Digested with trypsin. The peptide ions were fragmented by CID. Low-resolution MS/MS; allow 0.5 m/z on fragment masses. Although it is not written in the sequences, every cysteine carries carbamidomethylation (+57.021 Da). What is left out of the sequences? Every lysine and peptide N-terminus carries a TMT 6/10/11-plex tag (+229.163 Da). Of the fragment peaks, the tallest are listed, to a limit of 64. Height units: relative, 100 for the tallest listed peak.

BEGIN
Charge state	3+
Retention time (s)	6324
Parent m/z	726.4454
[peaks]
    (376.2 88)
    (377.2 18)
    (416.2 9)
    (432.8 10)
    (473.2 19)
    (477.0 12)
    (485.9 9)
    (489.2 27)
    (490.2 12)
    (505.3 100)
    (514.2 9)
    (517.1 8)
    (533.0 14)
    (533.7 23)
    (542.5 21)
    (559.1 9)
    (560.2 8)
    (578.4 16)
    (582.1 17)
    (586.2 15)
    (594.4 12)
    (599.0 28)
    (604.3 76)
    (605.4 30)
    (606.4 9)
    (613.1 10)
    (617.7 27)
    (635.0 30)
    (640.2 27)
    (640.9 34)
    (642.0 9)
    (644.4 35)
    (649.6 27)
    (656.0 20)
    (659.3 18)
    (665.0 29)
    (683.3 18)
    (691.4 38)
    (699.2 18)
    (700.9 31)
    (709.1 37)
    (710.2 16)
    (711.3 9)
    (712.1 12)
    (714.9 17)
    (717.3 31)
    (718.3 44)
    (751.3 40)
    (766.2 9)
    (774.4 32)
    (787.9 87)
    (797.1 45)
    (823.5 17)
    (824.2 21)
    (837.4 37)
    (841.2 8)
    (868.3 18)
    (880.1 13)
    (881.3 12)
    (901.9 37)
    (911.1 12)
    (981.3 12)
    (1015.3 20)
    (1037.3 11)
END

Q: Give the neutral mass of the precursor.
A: It is 2176.314 Da, since (m/z − 1.00728) × 3 gives that value.

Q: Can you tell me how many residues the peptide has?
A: The peptide is 15 residues long.

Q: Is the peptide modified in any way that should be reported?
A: Nope.

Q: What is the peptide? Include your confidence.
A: AVIEVQTLITYIDLK 0.99

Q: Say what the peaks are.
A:
- y1, 376.2
- y1 iso1, 377.2
- b7²⁺, 485.9
- y2, 489.2
- y2 iso1, 490.2
- b8²⁺, 542.5
- b9²⁺, 599.0
- y3, 604.3
- y3 iso1, 605.4
- b10²⁺, 649.6
- y4, 717.3
- b12²⁺, 787.9
- b14²⁺, 901.9
- y6, 981.3

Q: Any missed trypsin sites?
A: It has none.

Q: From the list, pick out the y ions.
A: y1, y2, y3, y4 and y6.